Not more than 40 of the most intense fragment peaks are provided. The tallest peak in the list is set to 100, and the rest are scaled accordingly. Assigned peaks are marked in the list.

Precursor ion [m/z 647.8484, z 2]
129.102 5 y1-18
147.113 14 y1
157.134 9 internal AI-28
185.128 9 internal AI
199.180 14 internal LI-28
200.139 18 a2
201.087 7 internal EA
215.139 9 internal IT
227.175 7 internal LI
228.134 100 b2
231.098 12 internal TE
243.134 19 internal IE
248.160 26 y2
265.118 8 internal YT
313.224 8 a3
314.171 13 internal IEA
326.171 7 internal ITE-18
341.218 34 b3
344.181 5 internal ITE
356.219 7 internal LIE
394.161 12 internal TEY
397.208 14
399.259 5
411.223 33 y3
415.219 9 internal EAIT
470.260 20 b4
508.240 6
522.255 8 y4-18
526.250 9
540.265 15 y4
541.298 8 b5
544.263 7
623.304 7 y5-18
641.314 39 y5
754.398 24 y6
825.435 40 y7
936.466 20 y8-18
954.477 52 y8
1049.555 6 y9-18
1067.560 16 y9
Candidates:
* [Carbamyl]-ALIEAITEYTK (99%)
Chemical formula: C58H95N13O20 | Theoretical neutral mass: 1293.6816 Da | Species: Homo sapiens | Residues the ladder does not order: A1-L2

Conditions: The sample is from Homo sapiens. Experimental condition: clinical group: histologically normal; time: adult; material: CD4+ T cells; extract: basic reversed-phase peptide fractionation; method: basic reversed-phase fractionation, LTQ Orbitrap Elite; fraction: 15. The spectra were recorded with HCD fragmentation.